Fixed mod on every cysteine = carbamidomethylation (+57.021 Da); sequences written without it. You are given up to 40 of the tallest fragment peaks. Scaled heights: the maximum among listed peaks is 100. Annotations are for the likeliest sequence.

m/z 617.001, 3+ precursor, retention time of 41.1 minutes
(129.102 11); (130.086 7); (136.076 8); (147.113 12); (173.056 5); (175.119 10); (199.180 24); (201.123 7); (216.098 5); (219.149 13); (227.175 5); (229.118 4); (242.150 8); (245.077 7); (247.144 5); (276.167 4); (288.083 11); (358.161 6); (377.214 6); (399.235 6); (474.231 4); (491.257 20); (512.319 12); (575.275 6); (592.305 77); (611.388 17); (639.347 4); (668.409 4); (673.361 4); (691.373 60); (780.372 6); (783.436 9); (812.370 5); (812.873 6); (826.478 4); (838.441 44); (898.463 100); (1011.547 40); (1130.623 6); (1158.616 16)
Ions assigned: 175.119 (y1 +R), 276.167 (y2 +T), 377.214 (y3 +T), 491.257 (y4 +N), 592.305 (y5 +T), 691.373 (y6 +V), 838.441 (y7 +F), 399.235 (b3 +RIQ[Deamidated]), 512.319 (b4 +L), 611.388 (b5 +V), 668.409 (b6 +G), 783.436 (b7 +D), 898.463 (b8 +D), 1011.547 (b9 +L), 1158.616 (b10 +F), 474.231 (y4-NH3), 575.275 (y5-NH3), 673.361 (y6-H2O), 1130.623 (a10), 173.056 (int(GD)), 201.123 (int(VT)), 216.098 (int(TN)), 219.149 (int(FV-CO)), 229.118 (int(DL)), 247.144 (int(FV)), 288.083 (int(GDD))
ID: RIQ[Deamidated]LVGDDLFVTNTTR [very likely, 90%]
Formula: C80H133N23O27
Calculated mass: 1847.9741 Da
Matched intensity: 81%
Source protein: Enolase (eno, A3DBQ5)
Position in protein: 310-325

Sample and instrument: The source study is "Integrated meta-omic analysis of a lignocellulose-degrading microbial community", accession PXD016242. Enzyme: trypsin. Acquisition details: instrument Q Exactive, fragmentation HCD.